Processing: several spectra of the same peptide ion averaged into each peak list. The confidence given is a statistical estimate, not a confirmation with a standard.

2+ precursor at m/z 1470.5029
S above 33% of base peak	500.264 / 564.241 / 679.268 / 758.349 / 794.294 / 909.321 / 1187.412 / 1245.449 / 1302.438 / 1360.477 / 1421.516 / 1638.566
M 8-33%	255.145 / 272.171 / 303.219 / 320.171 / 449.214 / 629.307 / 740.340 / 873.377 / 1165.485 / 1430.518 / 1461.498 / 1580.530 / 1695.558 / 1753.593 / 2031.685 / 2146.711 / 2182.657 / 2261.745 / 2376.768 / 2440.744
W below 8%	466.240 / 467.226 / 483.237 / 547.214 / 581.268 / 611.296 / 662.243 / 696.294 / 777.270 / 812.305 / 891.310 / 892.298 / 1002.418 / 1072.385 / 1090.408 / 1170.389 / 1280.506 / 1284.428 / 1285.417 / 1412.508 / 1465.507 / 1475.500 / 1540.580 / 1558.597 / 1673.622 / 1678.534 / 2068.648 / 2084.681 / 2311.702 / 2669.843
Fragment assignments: 255.15 y2-NH3; 272.17 y2; 320.17 b2; 449.21 b3; 483.24 y4-NH3; 500.26 y4; 547.21 b4-NH3; 564.24 b4; 611.30 y5-H2O; 629.31 y5; 662.24 b5-NH3; 679.27 b5; 740.34 y6-H2O; 758.35 y6; 777.27 b6-NH3; 794.29 b6; 873.38 y7; 891.31 b7-H2O; 892.30 b7-NH3; 909.32 b7; 1002.42 y8; 1072.39 b8; 1170.39 b9-NH3; 1187.41 b9; 1245.45 y9; 1284.43 b10-H2O; 1285.42 b10-NH3; 1302.44 b10; 1360.48 y10; 1421.52 precursor-H3PO4++; 1461.50 precursor-H2O++; 1465.51 b11; 1475.50 y11; 1580.53 b12; 1638.57 y12; 1678.53 b13-NH3; 1695.56 b13; 1753.59 y13; 2031.69 y15; 2146.71 y16; 2182.66 b16; 2261.75 y17; 2311.70 b17; 2376.77 y18; 2440.74 b18
Call: RYEDDDDYDDYDDY[Phospho]EDEEPMPR (very high)
Modifications: phosphorylation on Y14
Theoretical neutral mass: 2938.9913 Da
Intensity explained: 91%
Cleavages seen: 18 of 21
Protein match: Penicillin-binding protein 1B (mrcB, P02919)
Residues whose order the peaks leave open: R1-Y2, P19-M20, P21-R22

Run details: Derived from Escherichia coli. Acquired with HCD fragmentation.